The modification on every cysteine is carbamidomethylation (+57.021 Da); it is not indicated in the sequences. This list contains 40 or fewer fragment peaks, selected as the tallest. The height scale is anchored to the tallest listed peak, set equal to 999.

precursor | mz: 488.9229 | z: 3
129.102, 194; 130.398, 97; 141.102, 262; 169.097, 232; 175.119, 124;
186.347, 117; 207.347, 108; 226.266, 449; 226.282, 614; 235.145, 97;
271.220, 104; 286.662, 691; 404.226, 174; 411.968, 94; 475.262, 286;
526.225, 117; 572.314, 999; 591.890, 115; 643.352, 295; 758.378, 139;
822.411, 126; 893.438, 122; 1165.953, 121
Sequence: PAKPAGQGDAPATGAR (high)
Chemical formula: C61H101N21O21
Theoretical neutral mass: 1463.7481 Da
Bond coverage: 7 of 15
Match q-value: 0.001
Source protein: RRM domain-containing protein (CHLRE_10g462250v5, A0A2K3DBZ4)
Organism: Chlamydomonas reinhardtii
Annotation: 175.119: y1 | 404.226: y4 | 475.262: y5 | 572.314: y6 | 286.662: y6 2+ | 643.352: y7 | 758.378: y8 | 169.097: b2 | 822.411: b9 | 893.438: b10 | 141.102: a2 | 526.225: internal-PAGQGD

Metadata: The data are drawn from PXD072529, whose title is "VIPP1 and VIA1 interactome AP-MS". The study's record names Synechocystis sp. PCC 6803 and Chlamydomonas reinhardtii. Digitonin lysis, anti-VIPP1 (Protein A Dynabeads) or anti-FLAG M2 immunoprecipitation, SDS-PAGE, in-gel reduction, alkylation and trypsin digestion; nano-LC C18 with Orbitrap Exploris 480 FAIMS DDA or Orbitrap Astral DIA. Sample conditions: extract: co-immunoprecipitation eluate, in-gel trypsin digest. Digest: trypsin. How were the ions fragmented? By HCD.